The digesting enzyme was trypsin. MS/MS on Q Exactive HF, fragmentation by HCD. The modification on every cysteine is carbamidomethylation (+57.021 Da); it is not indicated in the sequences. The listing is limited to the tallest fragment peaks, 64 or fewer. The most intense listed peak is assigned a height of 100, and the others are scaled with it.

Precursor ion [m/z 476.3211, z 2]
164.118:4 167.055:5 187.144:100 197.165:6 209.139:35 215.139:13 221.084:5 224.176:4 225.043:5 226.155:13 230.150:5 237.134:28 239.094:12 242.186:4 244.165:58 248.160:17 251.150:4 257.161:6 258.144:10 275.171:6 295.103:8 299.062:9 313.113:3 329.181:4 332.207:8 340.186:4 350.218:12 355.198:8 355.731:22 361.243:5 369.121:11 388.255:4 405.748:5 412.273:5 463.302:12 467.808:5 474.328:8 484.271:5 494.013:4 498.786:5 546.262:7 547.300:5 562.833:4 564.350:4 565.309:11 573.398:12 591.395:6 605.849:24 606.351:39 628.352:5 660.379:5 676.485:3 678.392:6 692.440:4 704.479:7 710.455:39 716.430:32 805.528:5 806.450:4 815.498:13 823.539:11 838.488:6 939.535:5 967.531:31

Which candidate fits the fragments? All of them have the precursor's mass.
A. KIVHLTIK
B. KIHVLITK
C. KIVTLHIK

B.

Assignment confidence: high, 99%
Assigned peaks: {"224.176": "b2-H2O", "230.150": "y2-H2O", "242.186": "b2", "248.160": "y2", "350.218": "internal IHV", "355.731": "y6++", "361.243": "y3", "412.273": "y7++", "463.302": "internal IHVL", "467.808": "prec-NH3++", "474.328": "y4", "573.398": "y5", "591.395": "b5", "676.485": "a6", "692.440": "y6-H2O", "704.479": "b6", "710.455": "y6", "805.528": "b7", "823.539": "y7"}